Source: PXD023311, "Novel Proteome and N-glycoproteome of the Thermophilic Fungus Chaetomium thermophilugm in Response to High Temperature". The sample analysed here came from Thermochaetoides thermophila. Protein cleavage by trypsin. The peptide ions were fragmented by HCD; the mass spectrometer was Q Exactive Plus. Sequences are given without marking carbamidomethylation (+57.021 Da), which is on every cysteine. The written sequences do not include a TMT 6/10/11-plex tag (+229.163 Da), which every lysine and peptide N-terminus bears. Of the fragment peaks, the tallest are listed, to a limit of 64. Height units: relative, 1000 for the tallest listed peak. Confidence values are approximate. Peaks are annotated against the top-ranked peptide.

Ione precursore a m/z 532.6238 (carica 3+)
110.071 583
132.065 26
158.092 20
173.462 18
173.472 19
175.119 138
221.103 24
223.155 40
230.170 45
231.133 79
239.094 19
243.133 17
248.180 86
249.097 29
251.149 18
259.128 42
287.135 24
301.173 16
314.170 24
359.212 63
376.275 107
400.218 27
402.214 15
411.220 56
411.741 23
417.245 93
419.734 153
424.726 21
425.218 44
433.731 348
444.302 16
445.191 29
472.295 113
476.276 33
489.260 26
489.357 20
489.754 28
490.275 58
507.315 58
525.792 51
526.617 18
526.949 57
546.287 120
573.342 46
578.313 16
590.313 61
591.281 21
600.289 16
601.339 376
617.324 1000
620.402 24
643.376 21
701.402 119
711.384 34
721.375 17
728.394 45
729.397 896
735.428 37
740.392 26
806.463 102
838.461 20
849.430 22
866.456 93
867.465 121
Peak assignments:
- 175.12: y1
- 417.25: y3
- 546.29: y4
- 617.32: y5
- 867.47: y7
- 359.21: b1
- 472.30: b2
- 601.34: b3
- 729.40: b4
- 866.46: b5
- 433.73: b5++
- 490.28: b6++
- 525.79: b7++
- 590.31: b8++
- 158.09: y1-NH3
- 287.14: y2-NH3
- 400.22: y3-NH3
- 489.26: y8-H2O++
- 489.75: y8-NH3++
- 849.43: b5-NH3
- 424.73: b5-H2O++
- 425.22: b5-NH3++
- 444.30: a2
- 573.34: a3
- 701.40: a4
- 838.46: a5
- 526.62: precursor-H2O+++
- 526.95: precursor-NH3+++
- 223.16: int(HI-CO)
- 243.13: int(LE)
- 251.15: int(HI)
- 314.17: int(IAE)
- 110.07: imm H
- 230.17: whole tag
Ranking:
* ELEQHIAELER - secure
Chemical formula: C66[13C]4H115N18[15N]O23
Explained intensity: 80%
Bond coverage: 9 of 10
Source protein: Aldo-keto reductase-like protein (CTHT_0071880, G0SFR8)
Location: 152-162
Neutral mass: 1594.850 Da
Order taken from the database: L9-E10